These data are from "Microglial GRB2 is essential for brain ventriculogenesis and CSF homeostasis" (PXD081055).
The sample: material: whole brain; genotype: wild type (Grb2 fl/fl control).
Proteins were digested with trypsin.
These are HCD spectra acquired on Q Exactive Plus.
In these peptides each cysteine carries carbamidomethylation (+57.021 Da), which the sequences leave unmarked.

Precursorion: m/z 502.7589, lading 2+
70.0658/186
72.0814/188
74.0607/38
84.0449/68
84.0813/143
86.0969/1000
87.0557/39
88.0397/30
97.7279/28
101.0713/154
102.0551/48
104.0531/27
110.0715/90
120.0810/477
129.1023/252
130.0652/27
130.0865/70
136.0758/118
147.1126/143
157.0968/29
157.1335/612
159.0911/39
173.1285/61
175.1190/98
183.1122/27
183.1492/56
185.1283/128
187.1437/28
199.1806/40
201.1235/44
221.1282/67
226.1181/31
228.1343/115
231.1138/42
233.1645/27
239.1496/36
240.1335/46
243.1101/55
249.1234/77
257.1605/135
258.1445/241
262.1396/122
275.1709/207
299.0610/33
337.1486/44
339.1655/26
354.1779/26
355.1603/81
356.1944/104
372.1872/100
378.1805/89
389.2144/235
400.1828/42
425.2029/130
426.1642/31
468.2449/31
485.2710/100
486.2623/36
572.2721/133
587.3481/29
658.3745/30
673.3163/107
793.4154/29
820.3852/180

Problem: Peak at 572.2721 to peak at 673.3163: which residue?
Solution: Observed difference: 101.0442. Matching residue: threonine (T). Residue mass: 101.0477.

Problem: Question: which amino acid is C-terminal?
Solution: K, that is, lysine.

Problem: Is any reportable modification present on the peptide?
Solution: No modifications to list.

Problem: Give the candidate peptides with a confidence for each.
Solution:
  AIFTFYDK, probability 0.99

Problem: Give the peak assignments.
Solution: Imm-T 74.0607 | Imm-K-NH3 84.0813 | Imm-L/I 86.0969 | Imm-D 88.0397 | Imm-F 120.0810 | y1-H2O 129.1023 | y1-NH3 130.0865 | Imm-Y 136.0758 | y1 147.1126 | a2 157.1335 | b2 185.1283 | internal FT-CO 221.1282 | internal FT-H2O 231.1138 | internal FT 249.1234 | y2 262.1396 | y3 425.2029 | internal FYD 426.1642 | y4 572.2721 | y5 673.3163 | y6 820.3852

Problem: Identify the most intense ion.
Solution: The ion at m/z 86.0969 is Imm-L/I, corresponding to the immonium ion of leucine or isoleucine.